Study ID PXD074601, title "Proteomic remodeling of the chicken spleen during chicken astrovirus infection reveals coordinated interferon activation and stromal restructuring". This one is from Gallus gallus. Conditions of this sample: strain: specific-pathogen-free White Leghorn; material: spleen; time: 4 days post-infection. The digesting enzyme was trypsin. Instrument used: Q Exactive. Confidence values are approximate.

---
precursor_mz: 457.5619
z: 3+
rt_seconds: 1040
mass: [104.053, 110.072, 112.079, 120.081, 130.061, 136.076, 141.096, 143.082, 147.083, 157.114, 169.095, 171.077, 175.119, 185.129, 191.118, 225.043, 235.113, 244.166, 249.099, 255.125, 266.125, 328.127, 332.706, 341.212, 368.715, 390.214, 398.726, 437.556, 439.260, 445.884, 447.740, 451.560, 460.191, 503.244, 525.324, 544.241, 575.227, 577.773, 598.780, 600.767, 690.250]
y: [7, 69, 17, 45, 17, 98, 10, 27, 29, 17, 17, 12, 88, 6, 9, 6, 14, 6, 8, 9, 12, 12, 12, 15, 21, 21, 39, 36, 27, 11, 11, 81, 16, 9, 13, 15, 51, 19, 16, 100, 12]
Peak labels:
104.053 imm(M)
175.119 y1
332.706 y5-NH3 2+
341.212 y5 2+
390.214 y6-NH3 2+
398.726 y6 2+
451.560 precursor-H2O 3+
460.191 b4
525.324 y4
575.227 b5
598.780 b10 2+
690.250 b6
Call: RGMDDDRPPRR
Posterior probability: 0.99
Alternative assignments: none
Modified residues: none | Chemical formula: C53H91N23O18S | Bonds covered: 5 of 10 | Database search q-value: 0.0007 | From protein: Eukaryotic translation initiation factor 3 subunit A (EIF3A, A0A8V0XE72) | Taxon: Gallus gallus | Residues whose order the peaks leave open: R1-D4, P8-R10